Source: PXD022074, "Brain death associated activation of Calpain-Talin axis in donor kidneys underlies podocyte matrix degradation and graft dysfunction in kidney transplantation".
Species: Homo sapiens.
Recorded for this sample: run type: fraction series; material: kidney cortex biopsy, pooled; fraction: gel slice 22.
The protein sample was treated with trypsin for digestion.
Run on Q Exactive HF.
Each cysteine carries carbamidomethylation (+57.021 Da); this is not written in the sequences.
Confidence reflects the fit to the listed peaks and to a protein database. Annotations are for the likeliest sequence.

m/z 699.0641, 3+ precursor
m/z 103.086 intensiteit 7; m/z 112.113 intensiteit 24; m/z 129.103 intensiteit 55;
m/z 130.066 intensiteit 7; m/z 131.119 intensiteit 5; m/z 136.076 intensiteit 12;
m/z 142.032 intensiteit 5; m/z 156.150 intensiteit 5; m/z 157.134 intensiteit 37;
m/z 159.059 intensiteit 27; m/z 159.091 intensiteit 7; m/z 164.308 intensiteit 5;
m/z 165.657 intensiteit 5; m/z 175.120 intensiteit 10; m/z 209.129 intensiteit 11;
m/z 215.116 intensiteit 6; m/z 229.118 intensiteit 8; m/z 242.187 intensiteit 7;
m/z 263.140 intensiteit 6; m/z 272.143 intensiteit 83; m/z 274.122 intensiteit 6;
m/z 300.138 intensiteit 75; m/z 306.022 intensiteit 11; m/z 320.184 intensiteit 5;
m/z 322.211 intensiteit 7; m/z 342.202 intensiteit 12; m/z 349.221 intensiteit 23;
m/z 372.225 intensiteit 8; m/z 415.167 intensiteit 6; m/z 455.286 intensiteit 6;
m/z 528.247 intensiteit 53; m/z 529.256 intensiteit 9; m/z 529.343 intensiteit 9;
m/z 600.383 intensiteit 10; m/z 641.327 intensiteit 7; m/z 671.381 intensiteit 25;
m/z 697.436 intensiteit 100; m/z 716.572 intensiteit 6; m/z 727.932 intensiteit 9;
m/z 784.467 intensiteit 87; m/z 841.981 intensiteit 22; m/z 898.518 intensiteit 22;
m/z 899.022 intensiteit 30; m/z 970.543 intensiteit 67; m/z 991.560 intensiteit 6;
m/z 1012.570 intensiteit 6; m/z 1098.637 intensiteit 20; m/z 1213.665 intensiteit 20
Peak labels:
175.120	y1 +R
529.343	y4 +LQI
600.383	y5 +A
697.436	y6 +P
349.221	y6++
784.467	y7 +S
970.543	y8 +W
1098.637	y9 +K
1213.665	y10 +D
671.381	y11++ +K
727.932	y12++ +L
841.981	y14++ +DI
898.518	y15++ +L
300.138	b2 +(+26)-IC
528.247	b4 +LD
641.327	b5 +I
112.113	a1
272.143	a2
229.118	int LD
242.187	int LK
274.122	int CL
342.202	int LDI
372.225	int KDK
455.286	int LDIL
159.091	Imm-W
899.022	y15++ 13C
Call: (+26)-ICLDILKDKWSPALQIR
Conf.: high
Also possible: none found
Theoretical neutral mass: 2094.1660 Da | Error: +2.1 ppm | Cleavages seen: 13 of 16 | Species: Homo sapiens | Precursor neutral mass: 2094.170 Da